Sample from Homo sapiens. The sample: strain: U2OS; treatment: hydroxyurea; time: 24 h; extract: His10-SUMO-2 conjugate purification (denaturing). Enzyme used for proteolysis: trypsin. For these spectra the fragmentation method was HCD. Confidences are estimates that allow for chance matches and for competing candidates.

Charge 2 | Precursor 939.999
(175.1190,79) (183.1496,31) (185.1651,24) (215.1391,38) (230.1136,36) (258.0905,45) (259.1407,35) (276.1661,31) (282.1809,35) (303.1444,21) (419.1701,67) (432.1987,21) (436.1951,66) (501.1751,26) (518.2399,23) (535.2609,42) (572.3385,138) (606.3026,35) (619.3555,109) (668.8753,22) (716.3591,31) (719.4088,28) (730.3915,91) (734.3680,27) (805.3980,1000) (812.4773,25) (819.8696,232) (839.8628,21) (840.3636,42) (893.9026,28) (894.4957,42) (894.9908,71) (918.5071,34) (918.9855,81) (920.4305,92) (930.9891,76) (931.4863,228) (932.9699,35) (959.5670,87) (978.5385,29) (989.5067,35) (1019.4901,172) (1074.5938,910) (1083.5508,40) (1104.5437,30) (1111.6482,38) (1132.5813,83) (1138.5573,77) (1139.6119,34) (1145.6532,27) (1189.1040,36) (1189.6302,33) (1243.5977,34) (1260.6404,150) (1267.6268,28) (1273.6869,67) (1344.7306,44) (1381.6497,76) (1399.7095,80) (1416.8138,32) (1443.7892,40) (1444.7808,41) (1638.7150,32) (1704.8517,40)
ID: LSVYRQIVDAQAVC(cam)TR (high)
Calculated monoisotopic mass: 1877.9782 Da
Intensity explained: 71%
Bond coverage: 11 of 15
Taxon: Homo sapiens
Measured neutral mass: 1877.983 Da
Residues whose order the peaks leave open: L1-R5
Fragment annotation: y1 (175.1190); y2 (276.1661); y3 (436.1951); y4 (535.2609); y5 (606.3026); y6 (734.3680); y7 (805.3980); y8 (920.4305); y9 (1019.4901); y10 (1132.5813); y11 (1260.6404); b5 (619.3555); b8 (959.5670); b9 (1074.5938); b10 (1145.6532); b11 (1273.6869); b12 (1344.7306); b13 (1443.7892); b15 (1704.8517); y2-NH3 (259.1407); y3-NH3 (419.1701); y4-NH3 (518.2399); y6-H2O (716.3591); y11-NH3 (1243.5977); y12-NH3 (1399.7095); b3-H2O (282.1809); b6-NH3 (730.3915); parent-H2O^2 (930.9891); parent-NH3^2 (931.4863); b13+i (1444.7808)